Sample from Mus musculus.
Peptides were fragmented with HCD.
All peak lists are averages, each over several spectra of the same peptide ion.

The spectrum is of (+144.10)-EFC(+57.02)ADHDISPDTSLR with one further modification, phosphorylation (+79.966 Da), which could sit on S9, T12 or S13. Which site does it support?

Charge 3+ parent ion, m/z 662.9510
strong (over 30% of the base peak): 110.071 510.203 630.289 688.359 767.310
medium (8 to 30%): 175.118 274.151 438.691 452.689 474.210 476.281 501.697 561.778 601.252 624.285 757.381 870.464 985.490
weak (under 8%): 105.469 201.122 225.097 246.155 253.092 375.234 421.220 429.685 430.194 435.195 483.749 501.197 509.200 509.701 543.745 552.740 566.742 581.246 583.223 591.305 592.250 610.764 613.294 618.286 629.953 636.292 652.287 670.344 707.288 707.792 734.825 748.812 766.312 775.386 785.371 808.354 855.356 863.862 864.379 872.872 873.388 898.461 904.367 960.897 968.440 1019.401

(+144.10)-EFC(+57.02)ADHDIS(+79.97)PDTSLR, modified at S9. A fit to y4 at 476.281, y5 at 591.305 and y6 at 688.359 is obtained with S9 and not with T12. y3 at 375.234, y4 at 476.281 and y6 at 688.359 can be matched with the modification on S9, but not with it on S13.

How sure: 99%
Identified fragments:
110.071  imm(H)
175.118  y1
201.122  internal SL
225.097  internal DH-CO
246.155  a1
253.092  internal DH
274.151  b1
375.234  y3
421.220  b2
452.689  b6++
476.281  y4
501.197  b7-H2O++
501.697  b7-H2O++ M+1
510.203  b7++
561.778  y10-H3PO4++
566.742  b8++
581.246  b3
591.305  y5
601.252  b9-H3PO4++
610.764  y10++
624.285  a4
630.289  p-H3PO4+++
652.287  b4
670.344  y6-H2O
688.359  y6
707.288  b11-H3PO4++
707.792  b11-H3PO4++ M+1
734.825  y13-H3PO4++
757.381  y7-H3PO4
767.310  b5
808.354  y14-H3PO4++
855.356  y7
870.464  y8-H3PO4
904.367  b6
968.440  y8
985.490  y9-H3PO4
1019.401  b7